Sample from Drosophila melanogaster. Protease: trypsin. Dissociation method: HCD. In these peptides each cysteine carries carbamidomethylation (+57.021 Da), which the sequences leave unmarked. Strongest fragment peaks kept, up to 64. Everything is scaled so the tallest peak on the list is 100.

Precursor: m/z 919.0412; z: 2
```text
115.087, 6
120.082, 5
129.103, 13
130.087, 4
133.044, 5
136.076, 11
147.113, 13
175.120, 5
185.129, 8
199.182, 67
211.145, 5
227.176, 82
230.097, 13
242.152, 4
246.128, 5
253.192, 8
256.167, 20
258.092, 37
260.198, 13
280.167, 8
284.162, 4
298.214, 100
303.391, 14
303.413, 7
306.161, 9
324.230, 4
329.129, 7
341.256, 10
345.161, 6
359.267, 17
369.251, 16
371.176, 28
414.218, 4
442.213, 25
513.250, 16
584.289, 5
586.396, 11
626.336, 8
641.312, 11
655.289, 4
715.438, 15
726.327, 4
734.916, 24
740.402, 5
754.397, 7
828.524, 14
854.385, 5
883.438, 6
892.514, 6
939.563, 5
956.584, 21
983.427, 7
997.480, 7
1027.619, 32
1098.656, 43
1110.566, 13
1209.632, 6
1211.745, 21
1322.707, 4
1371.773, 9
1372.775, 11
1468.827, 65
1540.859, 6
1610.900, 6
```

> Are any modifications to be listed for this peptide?
No, none.

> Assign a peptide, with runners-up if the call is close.
LIAAPCLAAQLENIVLK - 99%

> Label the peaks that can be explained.
b3+ 298.214, b2+ 227.176, a2+ 199.182, y13+ 1468.827, y10+ 1098.656, internal PC 258.092, y9+ 1027.619, internal PCL 371.176, internal APCL 442.213, y13++ 734.916, y8+ 956.584, y11+ 1211.745, internal IAA 256.167, y3+ 359.267, internal PCLAA 513.250, b4+ 369.251, y6+ 715.438, y7+ 828.524, y1+ 147.113, y2+ 260.198, y1-H2O+ 129.103, internal PC-CO 230.097, internal PCLAAQ 641.312, y12+ M+1 1372.775, y5+ 586.396, y3-H2O+ 341.256, y12+ 1371.773, internal IA 185.129, b6+ 626.336, internal APC 329.129, internal CLA 345.161, y15+ 1610.900, immonium C(cam) 133.044, y8-NH3+ 939.563, internal QL 242.152, y1-NH3+ 130.087

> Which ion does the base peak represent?
It is b3+ at m/z 298.214: the first 3 residues (LIA), charge 1+.

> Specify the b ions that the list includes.
b2, b3, b4 and b6.

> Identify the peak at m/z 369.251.
The ion b4+ accounts for m/z 369.251: the first 4 residues (LIAA), charge 1+.